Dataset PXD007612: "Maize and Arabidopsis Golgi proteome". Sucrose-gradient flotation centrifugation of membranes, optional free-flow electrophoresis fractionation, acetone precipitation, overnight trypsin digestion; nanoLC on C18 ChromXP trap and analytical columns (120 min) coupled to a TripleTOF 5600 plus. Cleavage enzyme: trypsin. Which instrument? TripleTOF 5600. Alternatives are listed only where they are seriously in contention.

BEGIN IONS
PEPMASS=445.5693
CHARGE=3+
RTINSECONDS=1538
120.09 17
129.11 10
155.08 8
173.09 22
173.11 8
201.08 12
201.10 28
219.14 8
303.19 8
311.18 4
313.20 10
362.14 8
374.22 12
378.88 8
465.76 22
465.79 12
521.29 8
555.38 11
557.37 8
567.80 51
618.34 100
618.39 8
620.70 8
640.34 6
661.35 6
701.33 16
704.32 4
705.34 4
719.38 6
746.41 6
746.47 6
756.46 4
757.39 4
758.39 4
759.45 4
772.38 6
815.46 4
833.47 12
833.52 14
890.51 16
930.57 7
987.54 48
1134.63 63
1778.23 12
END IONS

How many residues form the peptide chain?
It contains 13 residues.

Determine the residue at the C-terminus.
That is arginine (R).

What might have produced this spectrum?
AEFGPSKPFAGAR
Estimated probability: 0.99

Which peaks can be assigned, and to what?
618.34 (y_6), 1134.63 (y_11), 567.80 (y_11(2+)), 987.54 (y_10), 465.76 (y_9(2+)), 173.09 (a_2), 201.08 (b_2), 374.22 (y_4), 833.47 (y_8), 303.19 (y_3), 155.08 (GP internal), 378.88 (y_11(3+)), 521.29 (y_5), 746.41 (y_7), 815.46 (y_8-18)